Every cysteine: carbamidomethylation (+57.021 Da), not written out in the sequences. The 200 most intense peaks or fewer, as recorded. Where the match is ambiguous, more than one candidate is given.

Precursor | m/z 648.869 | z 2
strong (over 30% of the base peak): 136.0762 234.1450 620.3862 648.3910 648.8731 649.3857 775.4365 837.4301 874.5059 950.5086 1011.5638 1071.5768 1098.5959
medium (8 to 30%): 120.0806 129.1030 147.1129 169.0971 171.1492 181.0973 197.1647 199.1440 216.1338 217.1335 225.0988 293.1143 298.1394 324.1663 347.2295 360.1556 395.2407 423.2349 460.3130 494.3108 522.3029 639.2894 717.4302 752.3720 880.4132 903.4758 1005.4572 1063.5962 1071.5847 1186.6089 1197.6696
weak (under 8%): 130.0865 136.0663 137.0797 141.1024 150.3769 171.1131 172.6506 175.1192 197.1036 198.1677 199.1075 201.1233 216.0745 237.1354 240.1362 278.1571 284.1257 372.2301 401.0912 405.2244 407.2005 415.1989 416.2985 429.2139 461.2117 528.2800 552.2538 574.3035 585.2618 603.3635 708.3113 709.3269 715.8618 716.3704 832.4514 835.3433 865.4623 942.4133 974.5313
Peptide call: VVSHVWEIISK
Conf.: 99%
Other candidates: none
Modified residues: none
Matched intensity: 56%
Backbone bonds with an ion: 9 of 10
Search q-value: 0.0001
Measured neutral mass: 1295.723 Da
Order not shown by the fragments: W6-E7
Identified fragments: 147.1129 = y1; 234.1450 = y2; 347.2295 = y3; 460.3130 = y4; 775.4365 = y6; 874.5059 = y7; 1011.5638 = y8; 1098.5959 = y9; 1197.6696 = y10; 199.1440 = b2; 423.2349 = b4; 522.3029 = b5; 837.4301 = b7; 950.5086 = b8; 1063.5962 = b9; 129.1030 = y1-H2O; 130.0865 = y1-NH3; 216.1338 = y2-H2O; 405.2244 = b4-H2O; 171.1492 = a2; 395.2407 = a4; 494.3108 = a5; 648.8731 = parent^2+; 197.1036 = internal SH-CO; 201.1233 = internal IS; 225.0988 = internal SH; 237.1354 = internal HV; 324.1663 = internal VSH; 415.1989 = internal VWE; 429.2139 = internal WEI; 528.2800 = internal VWEI; 552.2538 = internal HVWE

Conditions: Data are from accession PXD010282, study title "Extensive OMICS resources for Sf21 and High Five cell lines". The study's record names Spodoptera frugiperda and Trichoplusia ni. Sample details: strain: High Five; material: cells; extract: tryptic peptides, high pH reversed-phase prefractionated; method: MaxQuant Andromeda peak list, HCD FTMS. The digestion used trypsin. Note that fragments of known charge are reported as if singly charged.